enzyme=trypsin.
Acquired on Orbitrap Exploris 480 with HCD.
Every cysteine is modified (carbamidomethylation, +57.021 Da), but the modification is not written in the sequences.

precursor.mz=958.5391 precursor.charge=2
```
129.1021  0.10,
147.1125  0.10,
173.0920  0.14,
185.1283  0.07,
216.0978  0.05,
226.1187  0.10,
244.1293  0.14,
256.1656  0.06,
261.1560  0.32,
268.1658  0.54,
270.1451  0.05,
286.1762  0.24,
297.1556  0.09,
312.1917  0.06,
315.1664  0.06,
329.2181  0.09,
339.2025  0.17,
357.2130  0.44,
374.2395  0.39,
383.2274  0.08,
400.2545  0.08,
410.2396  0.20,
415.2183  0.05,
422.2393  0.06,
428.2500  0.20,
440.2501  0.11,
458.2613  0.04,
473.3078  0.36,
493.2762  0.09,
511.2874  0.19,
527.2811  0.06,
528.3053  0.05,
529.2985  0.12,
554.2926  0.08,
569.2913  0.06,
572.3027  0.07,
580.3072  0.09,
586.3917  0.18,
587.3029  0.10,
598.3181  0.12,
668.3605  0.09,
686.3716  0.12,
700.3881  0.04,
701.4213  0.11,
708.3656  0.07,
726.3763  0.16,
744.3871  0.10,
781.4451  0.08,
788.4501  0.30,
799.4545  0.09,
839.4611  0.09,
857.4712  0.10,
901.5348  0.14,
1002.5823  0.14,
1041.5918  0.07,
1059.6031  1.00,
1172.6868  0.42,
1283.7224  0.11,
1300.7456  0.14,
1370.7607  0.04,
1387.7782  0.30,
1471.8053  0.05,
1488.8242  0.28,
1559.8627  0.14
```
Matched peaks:
y_1: 147.1125
y_2: 261.1560
y_3: 374.2395
y_4: 473.3078
y_5: 586.3917
y_6: 701.4213
y_7: 788.4501
y_8: 901.5348
y_9: 1002.5823
y_10: 1059.6031
y_11: 1172.6868
y_12: 1300.7456
y_13: 1387.7782
y_14: 1488.8242
y_15: 1559.8627
b_2: 173.0920
b_3: 286.1762
b_4: 357.2130
b_5: 428.2500
b_6: 529.2985
b_8: 744.3871
b_9: 857.4712
y_1-H2O: 129.1021
y_2-NH3: 244.1293
y_9-NH3(2+): 493.2762
y_10-H2O: 1041.5918
y_12-NH3: 1283.7224
y_13-NH3: 1370.7607
y_14-NH3: 1471.8053
b_3-H2O: 268.1658
b_4-H2O: 339.2025
b_5-H2O: 410.2396
b_6-H2O: 511.2874
b_7-H2O: 598.3181
b_8-H2O: 726.3763
b_9-H2O: 839.4611
a_4: 329.2181
a_5: 400.2545
internal-LA: 185.1283
internal-SQ: 216.0978
internal-LAA: 256.1656
internal-SDIV: 415.2183
Potential peptides:
* ATLAATSQIGTLSDIVLNK | 0.99
Chemical formula: C83H146N22O29
Calculated mass: 1915.0626 Da
Intensity explained: 83%
Bond coverage: 17 of 18
Precursor neutral mass: 1915.064 Da
Peptide ends: one end was not made by the enzyme